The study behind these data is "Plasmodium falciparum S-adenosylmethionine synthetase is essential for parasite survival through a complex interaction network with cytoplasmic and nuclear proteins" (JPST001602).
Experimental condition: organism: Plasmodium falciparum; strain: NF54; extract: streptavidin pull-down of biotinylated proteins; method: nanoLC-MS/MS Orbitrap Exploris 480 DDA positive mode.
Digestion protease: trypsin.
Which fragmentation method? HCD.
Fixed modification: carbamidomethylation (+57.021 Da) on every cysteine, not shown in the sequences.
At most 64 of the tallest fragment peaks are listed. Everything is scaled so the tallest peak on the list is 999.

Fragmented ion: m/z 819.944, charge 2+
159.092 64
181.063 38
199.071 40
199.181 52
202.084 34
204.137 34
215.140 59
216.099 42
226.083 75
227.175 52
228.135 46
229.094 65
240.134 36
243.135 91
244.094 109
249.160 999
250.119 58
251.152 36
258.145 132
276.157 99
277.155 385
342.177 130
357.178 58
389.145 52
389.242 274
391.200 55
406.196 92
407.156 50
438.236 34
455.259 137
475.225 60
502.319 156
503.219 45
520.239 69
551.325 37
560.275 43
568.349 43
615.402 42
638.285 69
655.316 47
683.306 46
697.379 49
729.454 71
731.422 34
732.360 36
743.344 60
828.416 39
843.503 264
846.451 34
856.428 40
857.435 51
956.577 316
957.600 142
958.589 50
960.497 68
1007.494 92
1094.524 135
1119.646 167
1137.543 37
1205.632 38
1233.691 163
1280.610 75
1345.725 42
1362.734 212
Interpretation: YLENYINNLILEK
Match confidence: 99%
Modified residues: none
Formula: C76H119N17O23
Share of listed intensity explained: 75%
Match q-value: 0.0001
Neutral mass: 1637.873 Da
Labelled peaks: internal LI-CO = 199.181, internal LE-CO = 215.140, internal EN-CO = 216.099, internal EN-H2O = 226.083, internal LI = 227.175, internal IN = 228.135, internal NN = 229.094, internal LE = 243.135, internal EN = 244.094, a2 = 249.160, y2-H2O = 258.145, y2 = 276.157, b2 = 277.155, internal INN = 342.177, internal LEN = 357.178, internal ENY-H2O = 389.145, y3 = 389.242, internal NYI = 391.200, b3 = 406.196, internal ENY = 407.156, internal INNL = 455.259, y4 = 502.319, b4-NH3 = 503.219, b4 = 520.239, y9-H2O++ = 551.325, y5 = 615.402, b5 = 683.306, y6 = 729.454, y7 = 843.503, y8 = 956.577, y9 = 1119.646, b9 = 1137.543, y10 = 1233.691, b11-H2O = 1345.725, y11 = 1362.734